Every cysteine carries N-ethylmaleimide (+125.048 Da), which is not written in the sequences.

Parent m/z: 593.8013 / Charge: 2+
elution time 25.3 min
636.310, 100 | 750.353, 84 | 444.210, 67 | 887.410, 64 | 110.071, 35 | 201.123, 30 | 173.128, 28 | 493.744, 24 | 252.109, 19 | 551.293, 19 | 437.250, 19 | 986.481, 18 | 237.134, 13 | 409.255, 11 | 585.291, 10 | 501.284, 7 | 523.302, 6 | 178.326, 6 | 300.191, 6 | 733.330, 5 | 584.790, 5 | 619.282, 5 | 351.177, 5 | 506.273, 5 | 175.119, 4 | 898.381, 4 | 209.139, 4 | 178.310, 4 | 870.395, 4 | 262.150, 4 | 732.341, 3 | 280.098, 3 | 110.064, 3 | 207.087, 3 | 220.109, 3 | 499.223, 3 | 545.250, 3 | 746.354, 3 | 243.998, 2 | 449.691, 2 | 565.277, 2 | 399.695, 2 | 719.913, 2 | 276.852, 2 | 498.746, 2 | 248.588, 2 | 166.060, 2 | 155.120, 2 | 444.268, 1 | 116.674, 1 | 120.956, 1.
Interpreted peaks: y1 +R = 175.119; y2 +S = 262.150; y5 +PNY = 636.310; y6 +N = 750.353; y7 +H = 887.410; y7 2+ = 444.210; y8 +V = 986.481; y8 2+ = 493.744; b2 +SL = 201.123; b3 +V = 300.191; b4 +H = 437.250; b5 +N = 551.293; y5-NH3 = 619.282; y6-H2O = 732.341; y6-NH3 = 733.330; a2 = 173.128; a4 = 409.255; a5 = 523.302; precursor-NH3 2+ = 585.291; internal VH-CO = 209.139; internal VH = 237.134; internal HN = 252.109; internal VHN = 351.177; imm. H = 110.071
Leading candidate: SLVHNPNYSR, probability 0.99
Modified residues: none
Formula: C51H79N17O16
Monoisotopic mass: 1185.5891 Da
Error: -0.9 ppm
Intensity explained: 88%
Observed mass: 1185.588 Da
Cleavage: one end was not made by the enzyme
Stretches of unproven order: S1-L2, P6-Y8

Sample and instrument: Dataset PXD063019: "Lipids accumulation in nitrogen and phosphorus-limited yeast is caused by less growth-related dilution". Organisms in this study: Yarrowia lipolytica and Rhodotorula toruloides. Experimental condition: strain: IFO0880; material: cells; method: label-free data-dependent acquisition, Orbitrap Fusion Lumos. Enzyme: trypsin. These are HCD spectra.